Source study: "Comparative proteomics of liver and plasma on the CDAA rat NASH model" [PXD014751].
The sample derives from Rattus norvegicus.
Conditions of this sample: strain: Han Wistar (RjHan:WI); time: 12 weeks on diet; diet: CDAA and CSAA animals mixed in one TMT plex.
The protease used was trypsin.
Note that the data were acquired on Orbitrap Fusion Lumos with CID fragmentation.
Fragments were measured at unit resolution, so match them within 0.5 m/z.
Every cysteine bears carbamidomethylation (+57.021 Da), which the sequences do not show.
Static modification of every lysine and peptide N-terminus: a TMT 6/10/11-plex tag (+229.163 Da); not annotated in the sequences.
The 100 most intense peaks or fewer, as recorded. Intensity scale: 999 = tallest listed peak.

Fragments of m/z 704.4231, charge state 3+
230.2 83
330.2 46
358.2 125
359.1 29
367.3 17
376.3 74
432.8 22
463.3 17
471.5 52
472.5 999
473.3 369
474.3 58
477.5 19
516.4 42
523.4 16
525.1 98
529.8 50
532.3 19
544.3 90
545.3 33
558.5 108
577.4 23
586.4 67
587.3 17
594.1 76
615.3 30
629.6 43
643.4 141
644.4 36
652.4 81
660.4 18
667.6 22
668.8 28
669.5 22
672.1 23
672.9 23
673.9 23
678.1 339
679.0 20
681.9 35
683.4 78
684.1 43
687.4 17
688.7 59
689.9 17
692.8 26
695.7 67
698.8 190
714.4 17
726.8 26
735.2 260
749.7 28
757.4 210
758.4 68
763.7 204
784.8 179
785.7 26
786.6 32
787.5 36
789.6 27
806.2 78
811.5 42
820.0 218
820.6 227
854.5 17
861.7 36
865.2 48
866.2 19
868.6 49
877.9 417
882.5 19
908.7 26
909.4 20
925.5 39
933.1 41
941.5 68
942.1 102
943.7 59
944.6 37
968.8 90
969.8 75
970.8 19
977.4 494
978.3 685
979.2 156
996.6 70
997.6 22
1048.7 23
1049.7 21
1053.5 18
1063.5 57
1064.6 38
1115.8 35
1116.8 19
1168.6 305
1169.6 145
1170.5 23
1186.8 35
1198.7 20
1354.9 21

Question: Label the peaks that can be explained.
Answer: 330.2 a1, 358.2 b1, 359.1 b1 M+1, 376.3 y1, 472.5 y4++, 473.3 y2, 474.3 y2 M+1, 516.4 a2, 529.8 y5++, 544.3 b2, 545.3 b2 M+1, 558.5 y6++, 586.4 y3, 587.3 y3 M+1, 594.1 y7++, 615.3 a3, 629.6 y8++, 643.4 b3, 644.4 b3 M+1, 678.1 y9++, 698.8 prec-H2O+++, 735.2 y10++, 757.4 b4, 758.4 b4 M+1, 763.7 b10++, 784.8 y11++, 820.0 b11++, 854.5 b5, 877.9 y12++, 925.5 b6, 943.7 y4, 944.6 y4 M+1, 996.6 b7, 997.6 b7 M+1, 1115.8 y6, 1116.8 y6 M+1, 1168.6 b9, 1169.6 b9 M+1, 1186.8 y7, 1354.9 y9

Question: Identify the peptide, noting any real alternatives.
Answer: QWVNPAAGDKLPK - 99%

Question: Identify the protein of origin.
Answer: Haptoglobin (Hp, P06866), residues 73 to 85.

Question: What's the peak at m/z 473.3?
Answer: What appears at m/z 473.3 is y2, namely the last 2 residues (PK), charge 1+.

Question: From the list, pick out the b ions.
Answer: b1, b2, b3, b4, b5, b6, b7, b9, b10 and b11.

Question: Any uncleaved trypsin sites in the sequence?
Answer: Number missed: 1, directly after K10.